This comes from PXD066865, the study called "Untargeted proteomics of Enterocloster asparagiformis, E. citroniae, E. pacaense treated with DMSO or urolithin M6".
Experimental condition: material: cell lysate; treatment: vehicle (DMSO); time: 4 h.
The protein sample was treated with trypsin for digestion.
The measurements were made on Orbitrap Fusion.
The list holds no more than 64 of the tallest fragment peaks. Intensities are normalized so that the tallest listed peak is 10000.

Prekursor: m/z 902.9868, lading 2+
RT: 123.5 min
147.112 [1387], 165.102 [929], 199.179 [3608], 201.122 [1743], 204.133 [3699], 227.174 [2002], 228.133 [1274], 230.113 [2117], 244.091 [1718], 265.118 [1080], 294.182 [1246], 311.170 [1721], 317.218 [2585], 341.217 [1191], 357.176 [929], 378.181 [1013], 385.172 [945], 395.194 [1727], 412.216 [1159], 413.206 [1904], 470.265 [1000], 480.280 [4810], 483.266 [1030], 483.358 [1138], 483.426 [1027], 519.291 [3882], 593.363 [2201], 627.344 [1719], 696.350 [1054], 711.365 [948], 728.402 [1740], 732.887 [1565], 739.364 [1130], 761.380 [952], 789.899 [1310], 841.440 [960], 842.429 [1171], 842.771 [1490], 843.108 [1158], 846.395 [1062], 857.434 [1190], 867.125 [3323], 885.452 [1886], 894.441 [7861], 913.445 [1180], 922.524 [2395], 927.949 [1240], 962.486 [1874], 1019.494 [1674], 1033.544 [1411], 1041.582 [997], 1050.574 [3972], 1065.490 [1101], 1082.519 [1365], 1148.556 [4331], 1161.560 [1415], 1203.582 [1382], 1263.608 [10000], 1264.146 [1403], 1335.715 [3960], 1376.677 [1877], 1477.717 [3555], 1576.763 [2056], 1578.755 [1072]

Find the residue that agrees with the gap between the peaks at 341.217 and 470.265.
The step is 129.048; glutamate (E) has residue mass 129.043 and matches it.

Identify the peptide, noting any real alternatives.
ILNEN[Deamidated]GIQSEILYLGK
Assignment confidence: 98%

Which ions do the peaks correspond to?
- y1, 147.112
- a2, 199.179
- y2, 204.133
- b2, 227.174
- y3, 317.218
- b3, 341.217
- internal LNE, 357.176
- b4, 470.265
- y4, 480.280
- y5, 593.363
- y13++, 732.887
- y14++, 789.899
- y8, 922.524
- y9-NH3, 1033.544
- y9, 1050.574
- y12, 1335.715